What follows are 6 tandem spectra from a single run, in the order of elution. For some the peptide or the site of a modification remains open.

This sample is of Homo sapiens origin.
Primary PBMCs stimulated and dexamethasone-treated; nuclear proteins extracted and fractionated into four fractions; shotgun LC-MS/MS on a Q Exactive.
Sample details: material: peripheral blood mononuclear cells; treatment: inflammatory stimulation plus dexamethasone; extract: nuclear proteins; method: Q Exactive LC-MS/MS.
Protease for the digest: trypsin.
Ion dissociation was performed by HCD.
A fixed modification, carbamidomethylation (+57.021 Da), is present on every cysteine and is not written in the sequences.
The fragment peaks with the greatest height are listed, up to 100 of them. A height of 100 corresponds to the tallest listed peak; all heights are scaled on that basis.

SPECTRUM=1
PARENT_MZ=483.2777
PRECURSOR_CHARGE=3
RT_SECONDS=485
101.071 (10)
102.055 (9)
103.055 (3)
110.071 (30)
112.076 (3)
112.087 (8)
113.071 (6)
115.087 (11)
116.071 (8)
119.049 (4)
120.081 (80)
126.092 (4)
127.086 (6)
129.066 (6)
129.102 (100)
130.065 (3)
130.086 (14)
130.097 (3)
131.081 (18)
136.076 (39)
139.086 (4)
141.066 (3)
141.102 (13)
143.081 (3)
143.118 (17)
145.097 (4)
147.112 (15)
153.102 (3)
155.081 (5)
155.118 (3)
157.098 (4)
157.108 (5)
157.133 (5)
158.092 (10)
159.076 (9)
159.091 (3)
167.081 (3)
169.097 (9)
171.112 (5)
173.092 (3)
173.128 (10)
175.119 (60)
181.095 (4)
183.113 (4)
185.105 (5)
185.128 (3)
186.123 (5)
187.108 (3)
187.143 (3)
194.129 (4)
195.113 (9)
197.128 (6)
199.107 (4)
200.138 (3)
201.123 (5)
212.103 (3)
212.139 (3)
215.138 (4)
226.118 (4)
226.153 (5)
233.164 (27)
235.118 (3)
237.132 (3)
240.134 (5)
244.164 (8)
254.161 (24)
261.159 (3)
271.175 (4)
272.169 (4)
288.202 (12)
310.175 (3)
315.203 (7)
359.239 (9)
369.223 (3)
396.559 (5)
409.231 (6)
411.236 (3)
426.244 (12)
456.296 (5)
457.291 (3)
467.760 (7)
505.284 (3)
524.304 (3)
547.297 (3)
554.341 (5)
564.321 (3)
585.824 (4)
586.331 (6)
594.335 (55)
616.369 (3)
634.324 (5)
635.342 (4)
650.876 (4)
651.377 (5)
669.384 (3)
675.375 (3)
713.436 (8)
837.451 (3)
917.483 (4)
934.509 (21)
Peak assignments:
175.119 → y1
272.169 → y2
369.223 → y3
426.244 → y4
554.341 → y5
837.451 → y8
934.509 → y9
467.760 → y9^2
594.335 → y11^2
396.559 → y11^3
650.876 → y12^2
261.159 → b2
157.108 → y1-18
158.092 → y1-17
254.161 → y2-18
917.483 → y9-17
585.824 → y11-17^2
233.164 → a2
505.284 → PRPPG internal
102.055 → imm. E
112.087 → imm. R-17
120.081 → imm. F
586.331 → y11-17^2 iso1
651.377 → y12^2 iso1
Candidates:
1) FLPRPPGEKGPPR, probability 0.99
Modifications: none | Precursor mass error: +1.2 ppm | From protein: H/ACA ribonucleoprotein complex subunit 1 (GAR1, Q9NY12)

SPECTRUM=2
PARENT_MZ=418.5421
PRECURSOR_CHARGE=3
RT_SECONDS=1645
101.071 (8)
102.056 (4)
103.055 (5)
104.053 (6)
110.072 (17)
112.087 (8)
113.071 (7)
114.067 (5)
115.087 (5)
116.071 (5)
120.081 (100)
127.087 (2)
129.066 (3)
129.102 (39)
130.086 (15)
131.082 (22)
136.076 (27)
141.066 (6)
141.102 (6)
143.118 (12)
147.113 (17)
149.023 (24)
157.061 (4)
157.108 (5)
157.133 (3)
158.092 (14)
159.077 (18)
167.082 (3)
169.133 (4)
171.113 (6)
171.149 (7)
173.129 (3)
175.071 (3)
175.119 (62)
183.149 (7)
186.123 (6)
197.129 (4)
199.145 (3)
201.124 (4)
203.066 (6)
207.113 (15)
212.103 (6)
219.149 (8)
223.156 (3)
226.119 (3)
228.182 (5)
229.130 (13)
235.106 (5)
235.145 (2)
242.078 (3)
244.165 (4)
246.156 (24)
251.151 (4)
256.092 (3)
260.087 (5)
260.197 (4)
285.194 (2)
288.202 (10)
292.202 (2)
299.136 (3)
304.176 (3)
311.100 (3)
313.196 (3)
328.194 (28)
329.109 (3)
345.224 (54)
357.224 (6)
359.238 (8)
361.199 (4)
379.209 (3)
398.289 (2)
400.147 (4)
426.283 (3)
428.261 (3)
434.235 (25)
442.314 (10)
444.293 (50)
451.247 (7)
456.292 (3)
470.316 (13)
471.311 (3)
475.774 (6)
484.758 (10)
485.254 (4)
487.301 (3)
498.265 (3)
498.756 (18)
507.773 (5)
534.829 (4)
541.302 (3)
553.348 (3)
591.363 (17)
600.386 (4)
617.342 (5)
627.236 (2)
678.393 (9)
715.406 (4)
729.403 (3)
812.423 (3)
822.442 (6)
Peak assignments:
175.119 → y1
246.156 → y2
345.224 → y3
444.293 → y4
591.363 → y5
678.393 → y6
822.442 → y8
159.077 → b2
157.108 → y1-18
158.092 → y1-17
229.130 → y2-17
328.194 → y3-17
426.283 → y4-18
141.066 → b2-18
212.103 → b3-18
299.136 → b4-18
131.082 → a2
143.118 → VA-28 internal
157.061 → SS-18 internal
171.113 → VA internal
171.149 → VV-28 internal
175.071 → SS internal
199.145 → VV internal
203.066 → SD internal
207.113 → SF-28 internal
235.106 → SF internal
242.078 → SDG-18 internal
260.087 → SDG internal
112.087 → imm. R-17
120.081 → imm. F
Candidates:
1) ASASDGSSFVVAR, probability 0.99
Modifications: none | Precursor mass error: -0.2 ppm | From protein: Golgi-associated plant pathogenesis-related protein 1 (GLIPR2, Q9H4G4)

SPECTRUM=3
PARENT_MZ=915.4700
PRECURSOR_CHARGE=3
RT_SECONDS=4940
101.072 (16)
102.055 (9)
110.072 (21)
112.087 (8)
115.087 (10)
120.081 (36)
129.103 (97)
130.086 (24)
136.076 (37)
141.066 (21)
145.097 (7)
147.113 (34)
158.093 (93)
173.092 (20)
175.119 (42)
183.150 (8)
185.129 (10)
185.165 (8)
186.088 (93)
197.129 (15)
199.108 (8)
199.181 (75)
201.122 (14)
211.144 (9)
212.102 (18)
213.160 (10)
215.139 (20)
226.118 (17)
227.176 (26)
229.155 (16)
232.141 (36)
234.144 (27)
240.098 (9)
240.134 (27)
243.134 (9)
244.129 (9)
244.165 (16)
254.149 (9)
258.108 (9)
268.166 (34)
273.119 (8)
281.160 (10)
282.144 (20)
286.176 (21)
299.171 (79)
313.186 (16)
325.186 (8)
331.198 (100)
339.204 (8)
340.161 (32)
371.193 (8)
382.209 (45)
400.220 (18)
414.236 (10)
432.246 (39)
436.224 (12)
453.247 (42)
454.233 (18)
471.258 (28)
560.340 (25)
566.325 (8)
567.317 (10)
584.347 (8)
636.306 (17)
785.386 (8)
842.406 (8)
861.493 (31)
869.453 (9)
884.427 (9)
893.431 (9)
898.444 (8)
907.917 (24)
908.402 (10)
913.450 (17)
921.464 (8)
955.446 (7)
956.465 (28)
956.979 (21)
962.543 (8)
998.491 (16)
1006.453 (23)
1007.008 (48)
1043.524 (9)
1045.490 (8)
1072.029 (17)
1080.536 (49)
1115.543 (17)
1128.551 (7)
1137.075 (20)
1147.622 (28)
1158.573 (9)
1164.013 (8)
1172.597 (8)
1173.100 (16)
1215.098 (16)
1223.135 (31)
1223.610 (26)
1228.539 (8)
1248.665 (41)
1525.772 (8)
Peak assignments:
147.113 → y1
234.144 → y2
331.198 → y3
432.246 → y4
560.340 → y5
869.453 → y16^2
1007.008 → y19^2
1080.536 → y20^2
1137.075 → y21^2
1172.597 → y22^2
1223.135 → y23^2
186.088 → b2
299.171 → b3
400.220 → b4
471.258 → b5
584.347 → b6
129.103 → y1-18
130.086 → y1-17
313.186 → y3-18
414.236 → y4-18
998.491 → y19-17^2
1072.029 → y20-17^2
1128.551 → y21-17^2
281.160 → b3-18
282.144 → b3-17
382.209 → b4-18
453.247 → b5-18
454.233 → b5-17
566.325 → b6-18
567.317 → b6-17
158.093 → a2
145.097 → TA-28 internal
173.092 → TA internal
185.129 → AL internal
197.129 → LT-18 internal
199.108 → TP internal
212.102 → PN internal
215.139 → LT internal
226.118 → QP internal
244.129 → DK internal
268.166 → ALT-18 internal
286.176 → ALT internal
340.161 → QPN internal
101.072 → imm. Q
112.087 → imm. R-17
120.081 → imm. F
1173.100 → y22^2 iso1
Candidates:
1) NALTALFTSSGRPPSQPNTQDKTPSK as its M+1 isotope, probability 0.90
Modifications: none | From protein: Cip1-interacting zinc finger protein (CIZ1, Q9ULV3)

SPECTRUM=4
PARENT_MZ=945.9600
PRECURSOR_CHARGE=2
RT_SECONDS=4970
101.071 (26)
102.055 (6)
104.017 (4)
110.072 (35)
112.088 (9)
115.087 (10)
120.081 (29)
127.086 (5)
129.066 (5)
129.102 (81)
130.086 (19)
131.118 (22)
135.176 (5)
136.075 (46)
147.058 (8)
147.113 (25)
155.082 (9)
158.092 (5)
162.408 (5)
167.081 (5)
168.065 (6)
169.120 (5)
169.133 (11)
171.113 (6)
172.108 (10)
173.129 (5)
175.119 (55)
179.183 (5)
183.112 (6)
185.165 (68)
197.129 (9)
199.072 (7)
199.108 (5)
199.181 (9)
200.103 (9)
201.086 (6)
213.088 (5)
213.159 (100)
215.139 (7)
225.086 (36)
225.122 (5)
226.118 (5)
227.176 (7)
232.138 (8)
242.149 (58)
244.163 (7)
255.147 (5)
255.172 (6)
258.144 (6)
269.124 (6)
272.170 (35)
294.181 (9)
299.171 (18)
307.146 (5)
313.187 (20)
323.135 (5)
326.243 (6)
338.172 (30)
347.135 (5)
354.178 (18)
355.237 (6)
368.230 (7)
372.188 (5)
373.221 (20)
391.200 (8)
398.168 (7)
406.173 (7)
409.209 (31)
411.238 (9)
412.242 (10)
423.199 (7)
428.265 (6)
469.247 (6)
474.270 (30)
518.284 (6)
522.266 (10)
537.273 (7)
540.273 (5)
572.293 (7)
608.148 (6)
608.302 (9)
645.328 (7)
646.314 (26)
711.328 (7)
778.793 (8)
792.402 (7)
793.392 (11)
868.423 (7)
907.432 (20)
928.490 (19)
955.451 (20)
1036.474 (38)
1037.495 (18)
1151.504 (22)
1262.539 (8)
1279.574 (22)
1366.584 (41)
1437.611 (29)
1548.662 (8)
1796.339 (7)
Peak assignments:
175.119 → y1
272.170 → y2
373.221 → y3
474.270 → y4
646.314 → y6
793.392 → y7
907.432 → y8
1036.474 → y9
1151.504 → y10
1279.574 → y11
1366.584 → y12
1437.611 → y13
213.159 → b2
326.243 → b3
158.092 → y1-17
255.147 → y2-17
1262.539 → y11-17
1548.662 → y14-17
185.165 → a2
313.187 → LQA internal
355.237 → LLQ internal
101.071 → imm. Q
102.055 → imm. E
112.088 → imm. R-17
120.081 → imm. F
Candidates:
1) VLLQASQDENFGN(+0.98)TTPR, probability 0.80
2) VLLQASQDEN(+0.98)FGNTTPR, probability 0.20
Positional isomers that this scan does not fully resolve.
From protein: Nuclear pore complex protein Nup107 (NUP107, P57740)

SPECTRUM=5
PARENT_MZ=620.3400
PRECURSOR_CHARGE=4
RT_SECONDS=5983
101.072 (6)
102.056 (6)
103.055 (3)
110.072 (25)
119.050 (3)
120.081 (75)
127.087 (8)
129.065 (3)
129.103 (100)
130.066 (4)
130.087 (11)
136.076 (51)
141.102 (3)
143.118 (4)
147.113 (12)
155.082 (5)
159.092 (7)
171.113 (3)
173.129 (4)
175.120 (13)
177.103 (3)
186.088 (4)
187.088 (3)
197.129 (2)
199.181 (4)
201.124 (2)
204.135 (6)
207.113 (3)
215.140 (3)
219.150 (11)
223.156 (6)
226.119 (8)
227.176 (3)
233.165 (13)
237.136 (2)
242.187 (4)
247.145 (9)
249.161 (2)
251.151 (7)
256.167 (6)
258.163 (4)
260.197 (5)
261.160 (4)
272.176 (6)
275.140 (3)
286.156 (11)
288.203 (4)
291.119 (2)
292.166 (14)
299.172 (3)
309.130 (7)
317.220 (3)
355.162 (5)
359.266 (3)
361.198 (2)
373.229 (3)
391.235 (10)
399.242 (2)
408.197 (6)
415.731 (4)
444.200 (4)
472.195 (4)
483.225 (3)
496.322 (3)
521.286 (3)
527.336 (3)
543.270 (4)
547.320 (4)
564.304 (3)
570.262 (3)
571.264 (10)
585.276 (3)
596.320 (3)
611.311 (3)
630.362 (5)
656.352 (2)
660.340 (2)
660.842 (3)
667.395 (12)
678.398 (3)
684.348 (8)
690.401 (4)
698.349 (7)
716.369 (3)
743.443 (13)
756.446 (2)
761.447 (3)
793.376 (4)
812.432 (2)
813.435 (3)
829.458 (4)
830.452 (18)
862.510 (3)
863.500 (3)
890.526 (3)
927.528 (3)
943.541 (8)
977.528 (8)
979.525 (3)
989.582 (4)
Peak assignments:
147.113 → y1
260.197 → y2
359.266 → y3
496.322 → y4
667.395 → y6
830.452 → y7
415.731 → y7^2
943.541 → y8
292.166 → b2
391.235 → b3
690.401 → b5
129.103 → y1-18
130.087 → y1-17
242.187 → y2-18
813.435 → y7-17
275.140 → b2-17
373.229 → b3-18
226.119 → PGA internal
309.130 → GNH internal
355.162 → PGAE internal
399.242 → VWI internal
408.197 → GNHV internal
472.195 → YGNH internal
483.225 → PGAEQ internal
527.336 → KVWI internal
101.072 → imm. Q
102.056 → imm. E
110.072 → imm. H
120.081 → imm. F
136.076 → imm. Y
159.092 → imm. W
Candidates:
1) YKVWIKPGAEQSFLYGNHVLK as its M+1 isotope, probability 0.90
Modifications: none | From protein: 60S ribosome subunit biogenesis protein NIP7 homolog (NIP7, Q9Y221)

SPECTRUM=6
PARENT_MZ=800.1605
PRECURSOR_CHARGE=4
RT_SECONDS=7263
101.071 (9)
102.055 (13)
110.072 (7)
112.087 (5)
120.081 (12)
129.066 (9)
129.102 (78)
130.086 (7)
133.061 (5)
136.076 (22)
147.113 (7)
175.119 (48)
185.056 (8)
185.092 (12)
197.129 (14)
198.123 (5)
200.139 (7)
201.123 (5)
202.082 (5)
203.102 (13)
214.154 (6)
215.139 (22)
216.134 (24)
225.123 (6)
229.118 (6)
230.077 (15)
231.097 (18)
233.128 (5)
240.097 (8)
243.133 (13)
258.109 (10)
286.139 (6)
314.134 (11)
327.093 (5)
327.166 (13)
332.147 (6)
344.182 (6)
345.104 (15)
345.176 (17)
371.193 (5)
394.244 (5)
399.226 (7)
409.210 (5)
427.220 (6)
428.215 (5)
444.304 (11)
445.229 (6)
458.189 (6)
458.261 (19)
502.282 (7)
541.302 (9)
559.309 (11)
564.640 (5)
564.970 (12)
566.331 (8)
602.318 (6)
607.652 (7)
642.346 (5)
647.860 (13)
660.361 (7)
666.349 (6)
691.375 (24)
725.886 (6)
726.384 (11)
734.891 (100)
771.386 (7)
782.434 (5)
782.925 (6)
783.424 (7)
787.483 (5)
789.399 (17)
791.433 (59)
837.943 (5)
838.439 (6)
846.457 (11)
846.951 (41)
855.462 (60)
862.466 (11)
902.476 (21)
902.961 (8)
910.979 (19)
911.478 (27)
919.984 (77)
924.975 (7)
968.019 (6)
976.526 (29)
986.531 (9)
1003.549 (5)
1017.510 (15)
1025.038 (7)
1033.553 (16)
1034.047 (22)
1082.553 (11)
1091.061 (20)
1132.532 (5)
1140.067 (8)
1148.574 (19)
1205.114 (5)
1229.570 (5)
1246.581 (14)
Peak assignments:
175.119 → y1
444.304 → y3
787.483 → y6
394.244 → y6^2
1003.549 → y8
502.282 → y8^2
566.331 → y9^2
647.860 → y10^2
691.375 → y11^2
734.891 → y12^2
791.433 → y13^2
855.462 → y14^2
919.984 → y15^2
976.526 → y16^2
1033.553 → y17^2
1091.061 → y18^2
1148.574 → y19^2
1205.114 → y20^2
216.134 → b2
345.176 → b3
458.261 → b4
559.309 → b5
660.361 → b6
789.399 → b7
902.476 → b8
1017.510 → b9
1132.532 → b10
1246.581 → b11
986.531 → y8-17
725.886 → y12-18^2
726.384 → y12-17^2
782.434 → y13-18^2
782.925 → y13-17^2
846.457 → y14-18^2
846.951 → y14-17^2
910.979 → y15-18^2
911.478 → y15-17^2
968.019 → y16-17^2
1025.038 → y17-17^2
1082.553 → y18-17^2
1140.067 → y19-17^2
198.123 → b2-18
327.166 → b3-18
541.302 → b5-18
642.346 → b6-18
771.386 → b7-18
185.092 → TT-18 internal
197.129 → LT-18 internal
201.123 → IS internal
202.082 → N(+0.98)N-28 internal
203.102 → TT internal
215.139 → LT internal
225.123 → EL-18 internal
229.118 → ID internal
230.077 → N(+0.98)N internal
231.097 → TE internal
240.097 → EQ-18 internal
243.133 → EL internal
258.109 → EQ internal
314.134 → TTE-18 internal
332.147 → TTE internal
344.182 → ELT internal
345.104 → DN(+0.98)N internal
371.193 → IEQ internal
445.229 → ELTT internal
458.189 → IDN(+0.98)N internal
101.071 → imm. Q
102.055 → imm. E
112.087 → imm. R-17
136.076 → imm. Y
783.424 → y13-17^2 iso1
1034.047 → y17^2 iso1
Candidates:
1) SKELTTEIDN(+0.98)NIEQISSYKSEITELRR, probability 0.70
2) SKELTTEIDNN(+0.98)IEQISSYKSEITELRR, probability 0.25
Positional isomers that this scan does not fully resolve.
From protein: Keratin, type I cytoskeletal 10 (KRT10, P13645)